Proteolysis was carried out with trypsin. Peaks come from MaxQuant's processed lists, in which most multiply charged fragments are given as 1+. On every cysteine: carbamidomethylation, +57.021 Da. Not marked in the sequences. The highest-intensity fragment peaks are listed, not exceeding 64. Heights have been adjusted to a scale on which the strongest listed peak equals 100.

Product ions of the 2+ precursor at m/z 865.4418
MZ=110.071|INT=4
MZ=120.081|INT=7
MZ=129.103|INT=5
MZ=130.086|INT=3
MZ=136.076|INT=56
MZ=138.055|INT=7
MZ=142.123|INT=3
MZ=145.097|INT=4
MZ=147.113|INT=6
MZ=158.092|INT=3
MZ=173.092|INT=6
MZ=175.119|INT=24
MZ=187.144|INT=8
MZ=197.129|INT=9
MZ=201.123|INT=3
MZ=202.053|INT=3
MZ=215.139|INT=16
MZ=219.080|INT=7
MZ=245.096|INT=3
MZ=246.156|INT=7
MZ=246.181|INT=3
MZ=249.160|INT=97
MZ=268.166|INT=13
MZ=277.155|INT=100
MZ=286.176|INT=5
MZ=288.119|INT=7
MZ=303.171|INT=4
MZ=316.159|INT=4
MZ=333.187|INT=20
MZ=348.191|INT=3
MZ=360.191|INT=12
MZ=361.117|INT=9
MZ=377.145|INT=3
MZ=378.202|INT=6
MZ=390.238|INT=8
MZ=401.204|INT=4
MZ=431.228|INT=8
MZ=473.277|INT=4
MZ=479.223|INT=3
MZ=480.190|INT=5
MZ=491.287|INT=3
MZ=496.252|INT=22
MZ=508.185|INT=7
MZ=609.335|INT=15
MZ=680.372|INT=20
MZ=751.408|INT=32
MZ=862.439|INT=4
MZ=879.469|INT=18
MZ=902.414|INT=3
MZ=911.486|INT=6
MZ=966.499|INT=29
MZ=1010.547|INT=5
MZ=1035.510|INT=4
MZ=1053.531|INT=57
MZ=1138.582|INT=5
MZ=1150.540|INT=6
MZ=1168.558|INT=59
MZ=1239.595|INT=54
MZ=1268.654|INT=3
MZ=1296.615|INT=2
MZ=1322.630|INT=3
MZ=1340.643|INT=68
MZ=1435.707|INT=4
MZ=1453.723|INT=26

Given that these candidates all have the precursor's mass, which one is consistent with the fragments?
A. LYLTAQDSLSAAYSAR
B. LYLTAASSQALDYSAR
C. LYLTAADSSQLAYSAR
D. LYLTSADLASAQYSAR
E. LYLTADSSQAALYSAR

The answer is E. For the b and y ions, the match counts are 11 for A, 11 for B, 12 for C, 11 for D and 17 for E.

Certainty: near certain, 99%
Interpreted peaks: 136.076 immonium Y, 145.097 int. TA-CO, 158.092 y1-NH3, 173.092 int. TA, 175.119 y1, 187.144 int. LT-CO, 197.129 int. LT-H2O, 215.139 int. LT, 246.156 y2, 249.160 a2, 268.166 int. LTA-H2O, 277.155 b2, 286.176 int. LTA, 288.119 int. TAD, 316.159 y3-NH3, 333.187 y3, 348.191 int. ALY, 360.191 int. YLT-H2O, 378.202 int. YLT, 390.238 b3, 401.204 int. LTAD, 431.228 y8-H2O++, 473.277 b4-H2O, 479.223 y4-NH3, 491.287 b4, 496.252 y4, 609.335 y5, 680.372 y6, 751.408 y7, 862.439 y8-NH3, 879.469 y8, 966.499 y9, 1053.531 y10, 1150.540 y11-H2O, 1168.558 y11, 1239.595 y12, 1322.630 y13-H2O, 1340.643 y13, 1435.707 y14-H2O, 1453.723 y14